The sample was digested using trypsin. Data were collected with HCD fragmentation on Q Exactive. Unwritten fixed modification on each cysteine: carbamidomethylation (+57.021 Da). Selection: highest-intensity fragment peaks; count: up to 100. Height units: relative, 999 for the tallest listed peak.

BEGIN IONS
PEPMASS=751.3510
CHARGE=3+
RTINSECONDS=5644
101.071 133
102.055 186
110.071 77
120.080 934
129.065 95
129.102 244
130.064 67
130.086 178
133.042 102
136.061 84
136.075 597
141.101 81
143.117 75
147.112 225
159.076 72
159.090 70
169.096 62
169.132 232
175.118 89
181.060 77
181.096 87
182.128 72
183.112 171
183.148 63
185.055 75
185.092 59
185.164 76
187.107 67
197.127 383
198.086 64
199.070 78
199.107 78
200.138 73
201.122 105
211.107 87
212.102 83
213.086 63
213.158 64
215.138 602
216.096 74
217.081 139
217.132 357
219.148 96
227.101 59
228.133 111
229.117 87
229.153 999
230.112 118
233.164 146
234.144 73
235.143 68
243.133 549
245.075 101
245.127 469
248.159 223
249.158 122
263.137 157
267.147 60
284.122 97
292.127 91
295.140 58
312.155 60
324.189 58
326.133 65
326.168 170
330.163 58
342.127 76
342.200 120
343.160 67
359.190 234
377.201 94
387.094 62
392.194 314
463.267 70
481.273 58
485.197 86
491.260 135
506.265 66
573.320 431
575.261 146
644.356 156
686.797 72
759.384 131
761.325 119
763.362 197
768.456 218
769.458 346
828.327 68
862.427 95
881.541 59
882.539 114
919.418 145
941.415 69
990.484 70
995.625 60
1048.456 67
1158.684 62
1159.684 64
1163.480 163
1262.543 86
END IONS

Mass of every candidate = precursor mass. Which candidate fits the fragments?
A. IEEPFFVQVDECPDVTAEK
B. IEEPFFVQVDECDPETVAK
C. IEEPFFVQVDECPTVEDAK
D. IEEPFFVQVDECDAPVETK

Which one? D, IEEPFFVQVDECDAPVETK.

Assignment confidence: 99%
Peak identities: 147.112 is y1+ | 248.159 is y2+ | 377.201 is y3+ | 573.320 is y5+ | 644.356 is y6+ | 759.384 is y7+ | 919.418 is y8+ | 1048.456 is y9+ | 1163.480 is y10+ | 1262.543 is y11+ | 243.133 is b2+ | 763.362 is b6+ | 862.427 is b7+ | 990.484 is b8+ | 129.102 is y1-H2O+ | 130.086 is y1-NH3+ | 359.190 is y3-H2O+ | 686.797 is y12-H2O++ | 215.138 is a2+ | 284.122 is DAP internal | 312.155 is VET-H2O internal | 326.168 is PVE internal | 330.163 is VET internal | 343.160 is QVD internal | 392.194 is PFF internal | 491.260 is PFFV internal | 101.071 is immonium Q | 102.055 is immonium E | 120.080 is immonium F | 133.042 is immonium C(cam)